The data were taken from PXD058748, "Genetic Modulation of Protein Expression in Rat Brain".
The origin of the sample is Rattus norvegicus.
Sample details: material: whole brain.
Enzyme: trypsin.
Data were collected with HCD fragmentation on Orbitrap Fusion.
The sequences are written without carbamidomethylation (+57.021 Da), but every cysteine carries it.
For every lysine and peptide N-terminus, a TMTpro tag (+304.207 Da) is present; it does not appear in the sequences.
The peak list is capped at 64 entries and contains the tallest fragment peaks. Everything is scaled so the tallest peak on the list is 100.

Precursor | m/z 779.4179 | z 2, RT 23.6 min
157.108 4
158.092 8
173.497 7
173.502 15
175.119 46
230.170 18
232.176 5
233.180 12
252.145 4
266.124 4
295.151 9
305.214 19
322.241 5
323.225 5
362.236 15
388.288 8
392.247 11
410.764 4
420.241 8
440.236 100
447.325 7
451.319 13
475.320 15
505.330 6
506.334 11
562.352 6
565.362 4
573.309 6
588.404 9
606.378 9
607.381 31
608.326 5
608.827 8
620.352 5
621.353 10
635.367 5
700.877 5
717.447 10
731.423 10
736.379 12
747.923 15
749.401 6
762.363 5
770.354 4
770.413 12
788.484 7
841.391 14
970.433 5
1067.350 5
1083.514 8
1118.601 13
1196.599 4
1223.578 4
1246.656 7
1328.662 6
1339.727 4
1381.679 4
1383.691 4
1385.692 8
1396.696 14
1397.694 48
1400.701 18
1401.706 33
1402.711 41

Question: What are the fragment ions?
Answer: y4 440.236 | y1 175.119 | whole tag 305.214 | b2 475.320 | b1 362.236 | y8 841.391 | b8 1118.601 | precursor-H2O^2 770.413 | b4 717.447 | b3 588.404 | y2-NH3 295.151 | y10 1083.514 | y1-NH3 158.092 | b5 788.484 | a2 447.325 | b10 1246.656 | y9 970.433 | internal GAH 266.124 | y7 770.354 | y11 1196.599 | y1-H2O 157.108

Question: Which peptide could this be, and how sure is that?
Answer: GLLEASQDGAHR
Confidence: confident, 99%
Lower-ranked matches: none close

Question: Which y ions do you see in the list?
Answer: y1, y4, y7, y8, y9, y10 and y11.

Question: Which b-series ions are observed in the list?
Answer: b1, b2, b3, b4, b5, b8 and b10.